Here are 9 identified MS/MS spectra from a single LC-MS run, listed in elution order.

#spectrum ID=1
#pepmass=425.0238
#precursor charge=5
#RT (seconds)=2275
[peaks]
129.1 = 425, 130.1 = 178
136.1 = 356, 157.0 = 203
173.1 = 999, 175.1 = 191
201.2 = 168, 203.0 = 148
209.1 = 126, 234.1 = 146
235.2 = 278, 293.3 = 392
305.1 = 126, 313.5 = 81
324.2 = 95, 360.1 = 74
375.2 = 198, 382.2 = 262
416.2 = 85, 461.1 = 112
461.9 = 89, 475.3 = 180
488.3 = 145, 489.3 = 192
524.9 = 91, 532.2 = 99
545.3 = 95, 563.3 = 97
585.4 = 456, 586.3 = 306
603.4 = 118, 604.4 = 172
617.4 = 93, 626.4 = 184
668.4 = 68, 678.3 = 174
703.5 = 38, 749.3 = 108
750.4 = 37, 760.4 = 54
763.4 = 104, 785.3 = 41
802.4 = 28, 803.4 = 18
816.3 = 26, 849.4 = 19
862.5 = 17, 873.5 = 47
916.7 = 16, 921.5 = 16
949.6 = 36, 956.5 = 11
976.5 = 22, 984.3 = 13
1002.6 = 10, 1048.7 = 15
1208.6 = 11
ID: SLSDEDLKNAVSVHHALASK
Reliability: high
PTMs: none | Chemical formula: C90H149N27O32 | Calculated monoisotopic mass: 2120.0862 Da | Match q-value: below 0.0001 | Source protein: PH and SEC7 domain-containing protein 3 (Psd3, Q2PFD7) | Position in protein: 825-844
Peak assignments:
y1-H2O 129.1
a2 173.1
b2 201.2
y2 234.1
y3 305.1
b6++ 324.2
a4 375.2
y7++ 382.2
y9++ 475.3
y5 489.3
y10++ 524.9
b5 532.2
b15+++ 545.3
y12++ 617.4
y6 626.4
b7 760.4
y7 763.4
y8 862.5
y9 949.6

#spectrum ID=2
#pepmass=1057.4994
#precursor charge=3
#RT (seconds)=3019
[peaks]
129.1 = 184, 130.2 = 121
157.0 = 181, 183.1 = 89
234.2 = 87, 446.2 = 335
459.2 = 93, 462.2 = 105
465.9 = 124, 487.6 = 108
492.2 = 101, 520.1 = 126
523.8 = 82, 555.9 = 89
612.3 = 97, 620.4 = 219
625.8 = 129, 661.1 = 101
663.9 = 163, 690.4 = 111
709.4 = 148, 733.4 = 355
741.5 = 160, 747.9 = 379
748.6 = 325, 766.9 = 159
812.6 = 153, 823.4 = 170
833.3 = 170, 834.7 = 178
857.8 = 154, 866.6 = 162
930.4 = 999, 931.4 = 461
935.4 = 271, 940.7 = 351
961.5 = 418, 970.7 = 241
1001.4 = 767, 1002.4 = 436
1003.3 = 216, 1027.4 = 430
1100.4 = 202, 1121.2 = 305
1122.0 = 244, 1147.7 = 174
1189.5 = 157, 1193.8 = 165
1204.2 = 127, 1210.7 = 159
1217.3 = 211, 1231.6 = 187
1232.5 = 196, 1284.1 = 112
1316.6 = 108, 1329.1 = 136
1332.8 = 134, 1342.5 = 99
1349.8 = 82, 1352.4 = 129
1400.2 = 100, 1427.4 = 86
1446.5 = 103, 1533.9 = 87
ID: ITSSCKIPSVTSGTTSSSNTMVAPTDGNPDSK
Reliability: high
PTMs: none | Chemical formula: C128H216N36O53S2 | Calculated monoisotopic mass: 3169.4755 Da | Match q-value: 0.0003 | Source protein: FRY like transcription coactivator (Fryl, F8VQ05) | Position in protein: 1468-1499
Peak assignments:
y1-H2O 129.1
y2 234.2
y4 446.2
b9++ 459.2
y9++ 465.9
b5 492.2
b6 620.4
b7 733.4
b16-H2O++ 766.9
y8 833.3
y9 930.4
y9 13C 931.4
b20-H2O++ 961.5
b20++ 970.7
y10 1001.4
y10 13C 1002.4
y21++ 1027.4
y11 1100.4
b23++ 1121.2
y12 1231.6
y14 1446.5

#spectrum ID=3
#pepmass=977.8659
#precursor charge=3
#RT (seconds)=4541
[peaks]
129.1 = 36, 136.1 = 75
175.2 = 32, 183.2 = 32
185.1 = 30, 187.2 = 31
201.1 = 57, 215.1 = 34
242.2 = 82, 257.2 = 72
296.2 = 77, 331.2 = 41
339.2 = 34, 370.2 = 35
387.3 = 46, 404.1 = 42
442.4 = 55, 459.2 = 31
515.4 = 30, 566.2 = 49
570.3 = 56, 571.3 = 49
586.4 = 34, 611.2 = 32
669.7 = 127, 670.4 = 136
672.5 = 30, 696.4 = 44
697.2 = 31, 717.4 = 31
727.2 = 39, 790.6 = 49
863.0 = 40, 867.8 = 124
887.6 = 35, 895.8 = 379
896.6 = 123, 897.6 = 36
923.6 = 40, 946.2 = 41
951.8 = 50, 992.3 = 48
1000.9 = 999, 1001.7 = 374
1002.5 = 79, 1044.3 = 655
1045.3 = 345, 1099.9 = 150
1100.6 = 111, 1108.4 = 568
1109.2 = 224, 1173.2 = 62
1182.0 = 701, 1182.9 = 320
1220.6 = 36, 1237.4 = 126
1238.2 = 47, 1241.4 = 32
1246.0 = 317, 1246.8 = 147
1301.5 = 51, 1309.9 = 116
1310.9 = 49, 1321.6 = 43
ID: VTIQQFQSPLPIQIPSSQATRGPQPGR
Reliability: high
PTMs: none | Chemical formula: C129H211N39O39 | Calculated monoisotopic mass: 2930.5726 Da | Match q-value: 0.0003 | Source protein: Leucine-rich repeat-containing protein 7 (Lrrc7, Q80TE7) | Position in protein: 1356-1382
Peak assignments:
y1 175.2
b2-H2O 183.2
b2 201.1
y2-NH3 215.1
b3-H2O 296.2
b4 442.4
b5 570.3
y6 611.2
y13++ 669.7
b6 717.4
y15++ 790.6
y24-H2O+++ or y24-NH3+++ 867.8
y17++ 895.8
y19++ 1000.9
y20++ 1044.3
y21++ 1108.4
y22++ 1182.0
y23++ 1246.0
y24++ 1309.9

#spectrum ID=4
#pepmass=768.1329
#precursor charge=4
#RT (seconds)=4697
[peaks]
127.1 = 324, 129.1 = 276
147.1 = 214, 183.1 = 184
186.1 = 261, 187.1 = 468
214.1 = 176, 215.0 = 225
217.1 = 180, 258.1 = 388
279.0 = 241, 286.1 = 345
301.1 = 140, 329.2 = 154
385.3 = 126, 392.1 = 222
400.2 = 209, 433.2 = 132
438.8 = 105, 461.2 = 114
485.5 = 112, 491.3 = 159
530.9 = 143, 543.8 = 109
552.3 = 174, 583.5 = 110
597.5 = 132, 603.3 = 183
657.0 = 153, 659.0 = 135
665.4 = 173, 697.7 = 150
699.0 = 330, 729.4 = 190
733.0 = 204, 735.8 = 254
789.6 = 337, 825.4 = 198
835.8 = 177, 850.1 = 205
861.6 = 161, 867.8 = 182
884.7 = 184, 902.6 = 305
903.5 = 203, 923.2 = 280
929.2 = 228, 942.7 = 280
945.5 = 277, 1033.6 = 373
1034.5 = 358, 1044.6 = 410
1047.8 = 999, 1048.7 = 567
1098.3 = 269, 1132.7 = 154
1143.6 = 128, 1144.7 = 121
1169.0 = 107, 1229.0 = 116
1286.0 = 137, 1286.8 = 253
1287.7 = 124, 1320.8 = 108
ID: VWNVDNFTPIGEIKGHDSPINAICTNSK
Reliability: high
PTMs: none | Chemical formula: C135H209N37O43S | Calculated monoisotopic mass: 3068.5026 Da | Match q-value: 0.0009 | Source protein: Kinesin-like protein KIF21B (Kif21b, Q9QXL1) | Position in protein: 1573-1600
Peak assignments:
y1-H2O 129.1
y1 147.1
y2-NH3 217.1
a2 258.1
b2 286.1
b3 400.2
y10++ 530.9
y5 552.3
y6 665.4
y20+++ 699.0
b15++ 835.8
y18++ 942.7
y9-H2O 945.5
y20++ 1047.8
y21++ 1098.3
y23++ 1229.0

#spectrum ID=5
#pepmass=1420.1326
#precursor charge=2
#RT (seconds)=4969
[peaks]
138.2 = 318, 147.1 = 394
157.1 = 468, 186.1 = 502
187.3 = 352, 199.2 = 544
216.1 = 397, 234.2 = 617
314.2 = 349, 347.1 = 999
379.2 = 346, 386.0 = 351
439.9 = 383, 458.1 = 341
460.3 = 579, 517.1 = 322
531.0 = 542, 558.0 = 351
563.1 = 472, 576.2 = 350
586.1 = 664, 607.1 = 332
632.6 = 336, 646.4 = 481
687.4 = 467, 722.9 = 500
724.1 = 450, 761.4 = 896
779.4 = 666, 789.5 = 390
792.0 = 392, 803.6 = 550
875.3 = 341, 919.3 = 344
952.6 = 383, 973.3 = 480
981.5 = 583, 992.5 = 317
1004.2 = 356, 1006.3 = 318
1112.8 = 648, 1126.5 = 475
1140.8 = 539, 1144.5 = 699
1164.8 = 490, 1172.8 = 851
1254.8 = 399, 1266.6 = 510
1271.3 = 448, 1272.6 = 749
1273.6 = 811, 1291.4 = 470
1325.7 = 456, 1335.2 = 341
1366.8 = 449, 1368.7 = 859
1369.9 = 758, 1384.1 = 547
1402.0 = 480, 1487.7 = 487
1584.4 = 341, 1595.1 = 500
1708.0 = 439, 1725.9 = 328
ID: EMAQGSESSGTSAESQGAYSDFTALLSK
Reliability: fairly high
PTMs: none | Chemical formula: C117H183N31O49S | Calculated monoisotopic mass: 2838.2502 Da | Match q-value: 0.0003 | Source protein: WD repeat and coiled-coil-containing protein (Wdcp, Q6NV72) | Position in protein: 422-449
Peak assignments:
y1 147.1
y2 234.2
y3 347.1
y4 460.3
b5 517.1
y7 779.4
y9 981.5
y10 1144.5
y12 1272.6
y14 1487.7

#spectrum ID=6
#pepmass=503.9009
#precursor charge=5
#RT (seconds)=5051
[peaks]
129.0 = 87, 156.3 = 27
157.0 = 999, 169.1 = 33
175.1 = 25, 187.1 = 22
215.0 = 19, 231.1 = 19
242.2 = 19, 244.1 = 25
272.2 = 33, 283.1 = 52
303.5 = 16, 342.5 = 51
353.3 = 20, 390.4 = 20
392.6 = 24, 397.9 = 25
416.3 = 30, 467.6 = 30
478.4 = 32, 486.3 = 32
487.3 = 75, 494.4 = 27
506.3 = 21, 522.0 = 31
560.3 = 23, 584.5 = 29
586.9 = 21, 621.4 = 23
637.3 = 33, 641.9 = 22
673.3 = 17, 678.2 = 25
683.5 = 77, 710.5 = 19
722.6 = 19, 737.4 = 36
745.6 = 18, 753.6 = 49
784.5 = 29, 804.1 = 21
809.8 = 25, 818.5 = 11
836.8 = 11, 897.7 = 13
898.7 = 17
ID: EGNLELLKIPNFLHLTPVAIKR
Reliability: fairly high
PTMs: none | Chemical formula: C117H195N31O30 | Calculated monoisotopic mass: 2514.4686 Da | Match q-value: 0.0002 | Source protein: Small ribosomal subunit protein mS35 (Mrps35, Q8BJZ4) | Position in protein: 97-118
Peak assignments:
y1-H2O 157.0
b2-H2O 169.1
y1 175.1
b2 187.1
y4++ 244.1
b3-H2O 283.1
y3 416.3
y4 487.3
y6 683.5
y13++ 753.6
y7 784.5

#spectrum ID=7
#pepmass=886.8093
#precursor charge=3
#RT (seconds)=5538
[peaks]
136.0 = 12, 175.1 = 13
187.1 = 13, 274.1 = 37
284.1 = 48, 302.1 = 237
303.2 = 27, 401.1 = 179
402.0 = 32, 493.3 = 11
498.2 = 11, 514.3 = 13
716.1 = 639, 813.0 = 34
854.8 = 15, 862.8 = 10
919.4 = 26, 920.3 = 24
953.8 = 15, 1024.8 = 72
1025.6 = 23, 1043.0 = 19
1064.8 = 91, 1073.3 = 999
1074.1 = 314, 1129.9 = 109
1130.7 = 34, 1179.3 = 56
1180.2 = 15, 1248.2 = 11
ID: DWVIPPINVPENSRGPFPQQLVR
Reliability: fairly high
PTMs: none | Chemical formula: C122H188N34O33 | Calculated monoisotopic mass: 2657.4078 Da | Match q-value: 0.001 | Source protein: Cadherin-4 (Cdh4, P39038) | Position in protein: 167-189
Peak assignments:
y1 175.1
b2-H2O 284.1
b2 302.1
b3 401.1
b3 13C 402.0
b4 514.3
y19+++ 716.1
y14++ 813.0
y16++ 919.4
y18++ 1024.8
y19-NH3++ 1064.8
y19++ 1073.3
y20++ 1129.9
y21++ 1179.3

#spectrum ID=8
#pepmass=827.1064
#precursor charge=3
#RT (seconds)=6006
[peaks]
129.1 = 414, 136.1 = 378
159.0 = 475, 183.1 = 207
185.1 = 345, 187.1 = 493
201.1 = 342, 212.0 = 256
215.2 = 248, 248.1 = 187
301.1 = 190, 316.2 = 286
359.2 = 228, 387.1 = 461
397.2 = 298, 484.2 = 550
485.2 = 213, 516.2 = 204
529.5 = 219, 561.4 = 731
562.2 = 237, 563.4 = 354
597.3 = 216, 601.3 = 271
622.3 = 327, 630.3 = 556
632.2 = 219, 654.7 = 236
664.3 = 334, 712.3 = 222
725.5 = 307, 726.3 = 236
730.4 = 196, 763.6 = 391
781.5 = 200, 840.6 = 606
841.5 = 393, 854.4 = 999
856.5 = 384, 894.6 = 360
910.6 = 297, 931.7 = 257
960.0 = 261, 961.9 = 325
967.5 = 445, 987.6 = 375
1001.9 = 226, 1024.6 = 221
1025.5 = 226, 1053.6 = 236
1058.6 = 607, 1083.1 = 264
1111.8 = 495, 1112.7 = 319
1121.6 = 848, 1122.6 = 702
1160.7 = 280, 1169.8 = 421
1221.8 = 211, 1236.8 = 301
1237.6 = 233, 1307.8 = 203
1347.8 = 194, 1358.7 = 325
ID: KLVASMPLFANADPNFVTAMLTK
Reliability: high
PTMs: none | Chemical formula: C113H183N27O31S2 | Calculated monoisotopic mass: 2478.3015 Da | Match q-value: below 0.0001 | Source protein: Potassium/sodium hyperpolarization-activated cyclic nucleotide-gated channel 2 (Hcn2, O88703) | Position in protein: 510-532
Peak assignments:
y1-H2O 129.1
y2 248.1
b6++ 316.2
y10++ 561.4
y5 563.4
b12++ 622.3
b6 630.3
y12++ 654.7
y6 664.3
y7 763.6
b8 840.6
b8 13C 841.5
y8 910.6
b9 987.6
y9 1024.6
y19-H2O++ 1025.5
b10 1058.6
y10 1121.6
y10 13C 1122.6
y11 1236.8
y11 13C 1237.6
y12 1307.8
b13 1358.7

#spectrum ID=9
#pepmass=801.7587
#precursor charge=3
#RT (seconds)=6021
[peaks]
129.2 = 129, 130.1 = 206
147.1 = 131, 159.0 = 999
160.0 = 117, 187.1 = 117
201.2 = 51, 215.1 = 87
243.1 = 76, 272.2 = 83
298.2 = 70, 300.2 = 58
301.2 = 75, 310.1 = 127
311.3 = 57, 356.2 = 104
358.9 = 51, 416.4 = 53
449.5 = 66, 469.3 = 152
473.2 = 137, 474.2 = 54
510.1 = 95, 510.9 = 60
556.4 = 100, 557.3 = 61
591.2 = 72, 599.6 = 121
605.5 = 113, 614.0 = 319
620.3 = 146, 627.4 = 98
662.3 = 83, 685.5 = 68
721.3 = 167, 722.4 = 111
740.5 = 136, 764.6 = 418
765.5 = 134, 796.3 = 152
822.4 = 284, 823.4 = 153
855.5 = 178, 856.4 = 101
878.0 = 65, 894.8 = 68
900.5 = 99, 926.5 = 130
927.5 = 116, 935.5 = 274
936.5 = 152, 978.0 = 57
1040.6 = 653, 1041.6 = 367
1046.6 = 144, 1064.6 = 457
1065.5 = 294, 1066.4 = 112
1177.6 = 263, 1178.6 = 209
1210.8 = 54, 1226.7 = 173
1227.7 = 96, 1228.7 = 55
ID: KGAVISALDANWLELTTFYYK
Reliability: high
PTMs: none | Chemical formula: C114H171N25O32 | Calculated monoisotopic mass: 2402.2522 Da | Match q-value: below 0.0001 | Source protein: Raftlin-2 (Rftn2, Q8CHX7) | Position in protein: 272-292
Peak assignments:
y1-H2O or b3++ 129.2
y1-NH3 130.1
y1 147.1
immonium W 159.0
y2 310.1
b4 356.2
b5 469.3
y3 473.2
y3 13C 474.2
b6 556.4
b12++ 614.0
y4 620.3
b7 627.4
y5 721.3
b8 740.5
y6 822.4
y6 13C 823.4
b9 855.5
b9 13C 856.4
b10 926.5
y7 935.5
y7 13C 936.5
b11 1040.6
b11 13C 1041.6
y8 1064.6
y8 13C 1065.5
y9 1177.6
y9 13C 1178.6
b12 1226.7
b12 13C 1227.7

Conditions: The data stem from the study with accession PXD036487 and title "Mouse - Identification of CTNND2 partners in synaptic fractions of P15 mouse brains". The sample under study is from Mus musculus. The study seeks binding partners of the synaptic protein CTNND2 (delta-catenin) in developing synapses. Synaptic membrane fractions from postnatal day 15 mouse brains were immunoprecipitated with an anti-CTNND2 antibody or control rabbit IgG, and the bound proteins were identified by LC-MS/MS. Recorded for this sample: strain: Swiss; material: brain synaptic membrane fraction; time: postnatal day 15. The protein sample was treated with trypsin for digestion. Tandem mass spectra were obtained on Orbitrap Fusion by means of HCD fragmentation. MS2 resolution: low (0.5 m/z tolerance).